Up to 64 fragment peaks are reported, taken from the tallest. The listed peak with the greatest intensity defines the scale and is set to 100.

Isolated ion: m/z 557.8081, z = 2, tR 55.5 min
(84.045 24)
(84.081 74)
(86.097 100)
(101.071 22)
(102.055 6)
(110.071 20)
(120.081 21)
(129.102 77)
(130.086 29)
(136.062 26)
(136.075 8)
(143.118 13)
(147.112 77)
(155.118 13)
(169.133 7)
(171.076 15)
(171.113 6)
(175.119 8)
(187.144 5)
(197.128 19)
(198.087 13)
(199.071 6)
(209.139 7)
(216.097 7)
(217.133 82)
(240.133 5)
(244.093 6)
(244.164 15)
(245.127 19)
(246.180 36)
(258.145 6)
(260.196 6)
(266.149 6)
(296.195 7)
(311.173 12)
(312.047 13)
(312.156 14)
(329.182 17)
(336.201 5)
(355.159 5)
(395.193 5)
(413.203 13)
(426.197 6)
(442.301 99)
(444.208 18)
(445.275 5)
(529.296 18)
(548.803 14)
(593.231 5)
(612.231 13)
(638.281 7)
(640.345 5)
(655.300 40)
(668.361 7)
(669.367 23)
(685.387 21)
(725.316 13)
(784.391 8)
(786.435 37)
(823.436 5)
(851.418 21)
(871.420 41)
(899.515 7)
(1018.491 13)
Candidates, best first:
1) QSLTQDPVVK 99%
Molecular formula: C48H83N13O17; Error: -1.2 ppm; Intensity explained: 62%; Cleavages seen: 6 of 9
Labelled peaks: 147.112: y(1) +K | 246.180: y(2) +V | 442.301: y(4) +PV | 685.387: y(6) +QD | 786.435: y(7) +T | 899.515: y(8) +L | 216.097: b(2) +QS | 329.182: b(3) +L | 129.102: y(1)-H2O | 130.086: y(1)-NH3 | 668.361: y(6)-NH3 | 198.087: b(2)-H2O | 199.071: b(2)-NH3 | 311.173: b(3)-H2O | 312.156: b(3)-NH3 | 413.203: b(4)-NH3 | 655.300: b(6)-H2O | 851.418: b(8)-H2O | 101.071: a(1) | 548.803: precursor-H2O++ | 169.133: internal-PV-CO | 197.128: internal-PV | 244.093: internal-QD | 296.195: internal-PVV | 84.045: Q-NH3 immonium | 84.081: K-NH3 immonium | 86.097: L/I immonium

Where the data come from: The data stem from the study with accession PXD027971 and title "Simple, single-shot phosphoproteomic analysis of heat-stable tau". The study's record names Macaca mulatta and Rattus norvegicus. Sample conditions: material: dorsolateral prefrontal cortex; time: 28.6 years of age; age group: aged; extract: heat-stable fraction, total lysate (unenriched). Cleavage enzyme: trypsin. Tandem mass spectra were obtained on Q Exactive.